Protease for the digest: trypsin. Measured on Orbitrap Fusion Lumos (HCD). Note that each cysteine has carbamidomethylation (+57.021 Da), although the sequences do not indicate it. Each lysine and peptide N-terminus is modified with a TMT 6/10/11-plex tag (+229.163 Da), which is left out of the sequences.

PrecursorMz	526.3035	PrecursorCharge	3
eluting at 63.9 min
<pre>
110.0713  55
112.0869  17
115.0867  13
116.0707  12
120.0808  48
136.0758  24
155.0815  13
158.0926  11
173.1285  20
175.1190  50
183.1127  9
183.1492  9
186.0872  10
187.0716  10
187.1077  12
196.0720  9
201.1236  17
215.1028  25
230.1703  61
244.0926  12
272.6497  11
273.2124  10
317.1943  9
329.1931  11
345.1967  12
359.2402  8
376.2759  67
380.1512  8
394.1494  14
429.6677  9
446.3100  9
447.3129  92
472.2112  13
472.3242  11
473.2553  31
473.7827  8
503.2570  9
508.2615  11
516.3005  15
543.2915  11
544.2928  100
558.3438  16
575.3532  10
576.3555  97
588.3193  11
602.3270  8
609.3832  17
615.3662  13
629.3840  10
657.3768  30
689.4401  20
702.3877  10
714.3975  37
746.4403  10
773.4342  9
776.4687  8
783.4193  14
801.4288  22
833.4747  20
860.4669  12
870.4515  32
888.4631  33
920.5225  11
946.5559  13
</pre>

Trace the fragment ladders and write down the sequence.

The precursor is at m/z 526.3035, its charge is 3+, and its neutral mass is 1575.889 Da.

y ions in order from the C-terminus, measured from water plus a proton (19.018):
y1 376.2759: +357.2581 = K(+229.16)
y2 447.3129: +71.0370 = A
y3 576.3555: +129.0426 = E
y4 689.4401: +113.0846 = L/I
y5 776.4687: +87.0286 = S
y7 920.5225: +144.0538 = tentatively G + S, order unknown
End of the y ladder to MH+: 656.37 = an open gap

Start at 1.007 (a proton) and follow the b series from the N-terminus:
b1 345.1967: +344.1894 = D with the terminal +229.16
b2 473.2553: +128.0586 = Q
b3 544.2928: +71.0375 = A
b4 657.3768: +113.0840 = L/I
b5 714.3975: +57.0207 = G
b6 801.4288: +87.0313 = S
b7 888.4631: +87.0343 = S

matched_peptide = DQAIGSSLEAK; calculated_mass = 1575.887 Da. Note that the steps do not separate L from I.

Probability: 99%
Marked peaks: 173.1285 [internal SL-CO], 183.1127 [internal SL-H2O], 201.1236 [internal SL], 230.1703 [tag ion], 345.1967 [b1], 376.2759 [y1], 447.3129 [y2], 473.2553 [b2], 516.3005 [a3], 544.2928 [b3], 558.3438 [y3-H2O], 576.3555 [y3], 629.3840 [a4], 657.3768 [b4], 689.4401 [y4], 714.3975 [b5], 773.4342 [a6], 776.4687 [y5], 783.4193 [b6-H2O], 801.4288 [b6], 860.4669 [a7], 870.4515 [b7-H2O], 888.4631 [b7], 920.5225 [y7]